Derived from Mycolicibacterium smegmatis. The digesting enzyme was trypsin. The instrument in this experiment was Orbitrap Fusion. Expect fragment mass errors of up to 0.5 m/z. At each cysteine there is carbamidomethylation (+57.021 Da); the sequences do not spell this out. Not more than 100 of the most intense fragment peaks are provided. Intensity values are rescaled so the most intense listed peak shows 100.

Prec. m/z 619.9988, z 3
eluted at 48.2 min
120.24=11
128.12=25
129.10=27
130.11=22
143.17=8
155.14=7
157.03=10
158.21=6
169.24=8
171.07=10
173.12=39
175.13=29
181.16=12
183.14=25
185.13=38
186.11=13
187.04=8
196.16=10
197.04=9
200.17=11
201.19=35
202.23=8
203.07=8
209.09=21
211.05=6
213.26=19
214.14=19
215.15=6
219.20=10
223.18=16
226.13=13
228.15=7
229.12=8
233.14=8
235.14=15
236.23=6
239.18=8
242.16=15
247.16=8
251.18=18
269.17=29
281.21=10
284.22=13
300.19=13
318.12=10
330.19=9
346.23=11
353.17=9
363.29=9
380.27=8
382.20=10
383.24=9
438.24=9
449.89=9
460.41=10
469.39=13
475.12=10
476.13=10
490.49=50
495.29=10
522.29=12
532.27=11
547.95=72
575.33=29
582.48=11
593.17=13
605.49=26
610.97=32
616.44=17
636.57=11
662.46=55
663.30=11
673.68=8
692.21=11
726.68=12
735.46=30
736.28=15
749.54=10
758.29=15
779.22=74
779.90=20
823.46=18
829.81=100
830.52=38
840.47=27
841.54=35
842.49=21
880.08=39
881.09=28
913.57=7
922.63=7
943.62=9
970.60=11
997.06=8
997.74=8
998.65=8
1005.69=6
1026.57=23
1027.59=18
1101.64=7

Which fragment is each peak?
829.81 (y14^2+), 779.22 (y13^2+), 547.95 (y9^2+), 490.49 (y8^2+), 173.12 (a2), 880.08 (y15^2+), 201.19 (b2), 735.46 (y12^2+), 175.13 (y1), 605.49 (y10^2+), 183.14 (b2-18), 823.46 (y7), 284.22 (b3-18), 120.24 (imm. F), 363.29 (y3)

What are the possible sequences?
VTTSFIDDRPHLLTSR
Conf.: 99%

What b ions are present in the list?
b2.

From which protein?
Pyruvate carboxylase (pca, I7G857), residues 439 to 454.

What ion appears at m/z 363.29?
m/z 363.29 is assigned as y3, that is, the last 3 residues (TSR), charge 1+.

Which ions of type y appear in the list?
y1, y3, y7, y8, y9, y10, y12, y13, y14 and y15.